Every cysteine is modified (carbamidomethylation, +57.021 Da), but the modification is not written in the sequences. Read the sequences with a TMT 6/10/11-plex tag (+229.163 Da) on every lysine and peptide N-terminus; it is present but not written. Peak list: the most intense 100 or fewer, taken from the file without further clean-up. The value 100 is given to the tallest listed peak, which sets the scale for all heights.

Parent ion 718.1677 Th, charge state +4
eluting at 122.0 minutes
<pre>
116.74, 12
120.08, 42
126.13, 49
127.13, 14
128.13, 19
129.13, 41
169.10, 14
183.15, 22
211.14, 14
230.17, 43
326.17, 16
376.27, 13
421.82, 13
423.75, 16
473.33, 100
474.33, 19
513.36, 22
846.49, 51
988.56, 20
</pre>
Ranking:
1. IVAFADAAVAPIDFPIAPAFAVPK: 0.60
Precursor neutral mass: 2868.642 Da
Peak assignments: immonium F (120.08) | reporter (126.13) | reporter (127.13) | reporter (128.13) | reporter (129.13) | internal-AP (169.10) | internal-PI-CO (183.15) | internal-PI (211.14) | tag ion (230.17) | internal-PID (326.17) | y1 (376.27) | y2 (473.33) | y2 isotope (474.33) | b3 (513.36) | b6 (846.49) | b8 (988.56)

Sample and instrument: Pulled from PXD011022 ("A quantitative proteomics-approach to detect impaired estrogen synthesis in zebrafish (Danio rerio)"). The sample is from Danio rerio. Sample details: material: testis; time: 21 days exposure. Digest: trypsin. Instrument used: Q Exactive.